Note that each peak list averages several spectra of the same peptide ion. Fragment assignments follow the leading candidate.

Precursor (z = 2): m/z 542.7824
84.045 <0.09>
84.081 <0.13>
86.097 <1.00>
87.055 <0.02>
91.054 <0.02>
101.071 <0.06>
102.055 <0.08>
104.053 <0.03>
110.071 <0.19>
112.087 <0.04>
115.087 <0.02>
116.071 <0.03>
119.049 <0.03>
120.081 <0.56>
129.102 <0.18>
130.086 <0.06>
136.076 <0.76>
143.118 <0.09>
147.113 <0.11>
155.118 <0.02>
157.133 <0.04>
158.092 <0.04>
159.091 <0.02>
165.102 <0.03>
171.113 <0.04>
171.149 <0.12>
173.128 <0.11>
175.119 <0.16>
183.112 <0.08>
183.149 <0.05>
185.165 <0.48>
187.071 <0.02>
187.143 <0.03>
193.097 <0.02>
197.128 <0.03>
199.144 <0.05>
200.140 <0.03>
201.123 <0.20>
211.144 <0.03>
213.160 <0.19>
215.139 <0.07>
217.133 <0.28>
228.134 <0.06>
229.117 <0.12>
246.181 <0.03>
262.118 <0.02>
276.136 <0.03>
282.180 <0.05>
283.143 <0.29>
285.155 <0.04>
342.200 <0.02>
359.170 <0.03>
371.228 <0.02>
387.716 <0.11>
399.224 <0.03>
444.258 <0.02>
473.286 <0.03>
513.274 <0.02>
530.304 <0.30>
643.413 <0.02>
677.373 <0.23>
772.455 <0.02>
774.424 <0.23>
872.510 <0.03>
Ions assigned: 175.119 is y_1, 473.286 is y_4, 530.304 is y_5, 677.373 is y_6, 774.424 is y_7, 387.716 is y_7^2, 158.092 is y_1-NH3, 513.274 is y_5-NH3, 283.143 is a_2, 143.118 is int(GL-CO), 171.113 is int(GL), 228.134 is int(GGL), 262.118 is int(FGG), 359.170 is int(PFGG), 84.045 is imm. Q-NH3, 86.097 is imm. L/I, 101.071 is imm. Q, 112.087 is imm. R-NH3, 120.081 is imm. F, 136.076 is imm. Y
ID: YFPFGGLQR
Match confidence: 99%
Modifications: none | Monoisotopic mass: 1083.5502 Da | Intensity explained: 56% | From protein: Lipopolysaccharide glucosyltransferase WaaG (waaG, P25740) | Position in protein: 10-18 | Order not fixed by the main ion series: Y1-F2, G6-Q8

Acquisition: The material is from Escherichia coli. Note that fragmentation was by HCD.